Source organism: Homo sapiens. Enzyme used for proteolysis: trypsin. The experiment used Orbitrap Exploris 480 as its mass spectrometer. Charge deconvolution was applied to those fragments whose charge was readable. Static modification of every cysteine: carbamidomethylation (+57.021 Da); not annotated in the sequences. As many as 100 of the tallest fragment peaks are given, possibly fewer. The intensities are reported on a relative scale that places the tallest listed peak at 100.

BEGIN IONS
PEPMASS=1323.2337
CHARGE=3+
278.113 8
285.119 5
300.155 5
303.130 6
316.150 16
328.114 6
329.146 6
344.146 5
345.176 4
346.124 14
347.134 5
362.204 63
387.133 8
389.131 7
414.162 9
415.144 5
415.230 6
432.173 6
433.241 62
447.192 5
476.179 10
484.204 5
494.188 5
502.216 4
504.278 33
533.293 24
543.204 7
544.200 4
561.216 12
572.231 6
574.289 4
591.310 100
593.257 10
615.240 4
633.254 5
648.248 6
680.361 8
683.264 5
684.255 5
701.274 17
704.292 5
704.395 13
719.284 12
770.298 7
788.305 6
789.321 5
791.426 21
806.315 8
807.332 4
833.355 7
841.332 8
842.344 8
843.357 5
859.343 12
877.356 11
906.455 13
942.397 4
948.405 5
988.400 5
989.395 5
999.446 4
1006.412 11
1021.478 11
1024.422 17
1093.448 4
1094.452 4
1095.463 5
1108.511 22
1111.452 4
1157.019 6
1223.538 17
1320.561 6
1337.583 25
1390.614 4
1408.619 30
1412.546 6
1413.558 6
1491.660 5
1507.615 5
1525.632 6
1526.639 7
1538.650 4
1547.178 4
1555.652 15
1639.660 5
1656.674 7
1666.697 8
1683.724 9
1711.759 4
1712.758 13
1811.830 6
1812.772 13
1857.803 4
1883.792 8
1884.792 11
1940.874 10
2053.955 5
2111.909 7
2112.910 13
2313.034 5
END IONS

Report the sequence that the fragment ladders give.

For the precursor at m/z 1323.2337 in charge state 3+, the neutral mass is 3966.679 Da.

y series, read from the C-terminus, starting from water plus a proton (19.018):
y 362.204: +343.186 = a gap, left open
y 433.241: +71.037 = A
y 504.278: +71.037 = A
y 591.310: +87.032 = S
y 704.395: +113.085 = L/I
y 791.426: +87.031 = S
y 906.455: +115.029 = D
y 1021.478: +115.023 = D
y 1108.511: +87.033 = S
y 1223.538: +115.027 = D
y 1337.583: +114.045 = N
y 1408.619: +71.036 = A
y 1555.652: +147.033 = M(+15.99)
y 1683.724: +128.072 = Q
y 1812.772: +129.048 = E
y 1883.792: +71.020 = A
y 2111.909: +228.117 = a gap (could be D + L/I, or E + V, in either order)
Going from the last y ion to the whole peptide (MH+): 1855.78 = a gap, left open

b ladder (N-terminus first), start = proton (1.007):
b 303.130: +302.123 = a gap, left open
b 432.173: +129.043 = E
b 561.216: +129.043 = E
b 648.248: +87.032 = S
b 719.284: +71.036 = A
b 806.315: +87.031 = S
b 877.356: +71.041 = A
b 1024.422: +147.066 = F
b 1111.452: +87.030 = S
b 1412.546: +301.094 = a gap (could be D + W, in either order)
b 1525.632: +113.086 = L/I
b 1656.674: +131.042 = M

b 1656.674 plus y 2111.909 differs from the neutral mass plus two protons by 200.11 = a gap (could be L/I + S, or T + V, in either order)

Sequence with mass gaps: [302.123 Da]EESASAFS[301.094 Da]LM[200.11 Da][228.117 Da]AEQM(ox)ANDSDDSLSAA[343.186 Da]. Read L as L or I.

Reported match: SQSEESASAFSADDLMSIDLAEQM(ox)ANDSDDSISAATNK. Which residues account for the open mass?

The gap of 302.123 is SQS, calculated 302.123.
The gap of 301.094 is ADD, calculated 301.091.
The gap of 200.11 is SI, calculated 200.116.
The gap of 228.117 is DL, calculated 228.111.
The gap of 343.186 is TNK, calculated 343.186.
Total: 3966.674 Da calculated, 3966.679 Da from the precursor.

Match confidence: very high
Peak assignments: b3-18 = 285.12 | internal-DLA = 300.16 | b3 = 303.13 | internal-SID = 316.15 | internal-SEE-18 = 328.11 | internal-AEQ = 329.15 | internal-DDL = 344.15 | y3-17 = 345.18 | internal-SEE = 346.12 | y3 = 362.20 | internal-SADD = 389.13 | b4-18 = 414.16 | b4-17 = 415.14 | y4-18 = 415.23 | b4 = 432.17 | y4 = 433.24 | internal-DLMS = 447.19 | internal-AEQM(ox) = 476.18 | y5 = 504.28 | b5-18 = 543.20 | b5 = 561.22 | y6-17 = 574.29 | y6 = 591.31 | b6 = 648.25 | b7-18 = 701.27 | y7 = 704.40 | b7 = 719.28 | b8-18 = 788.31 | y8 = 791.43 | b8 = 806.32 | y16-18(2+) = 833.36 | b9-18 = 859.34 | b9 = 877.36 | y9 = 906.46 | y18(2+) = 942.40 | b10-18 = 1006.41 | y10 = 1021.48 | b10 = 1024.42 | b11-18 = 1093.45 | b11-18 isotope = 1094.45 | b11-18 2nd isotope = 1095.46 | y11 = 1108.51 | b11 = 1111.45 | y12 = 1223.54 | y13-17 = 1320.56 | y13 = 1337.58 | y14-18 = 1390.61 | y14 = 1408.62 | b14 = 1412.55 | b14 isotope = 1413.56 | y15-64 = 1491.66 | b15-18 = 1507.62 | b15 = 1525.63 | b15 isotope = 1526.64 | y15 = 1555.65 | b16 = 1656.67 | y16-17 = 1666.70 | y16 = 1683.72 | y17 = 1812.77 | y18 = 1883.79 | y18 isotope = 1884.79 | y20 = 2111.91 | y20 isotope = 2112.91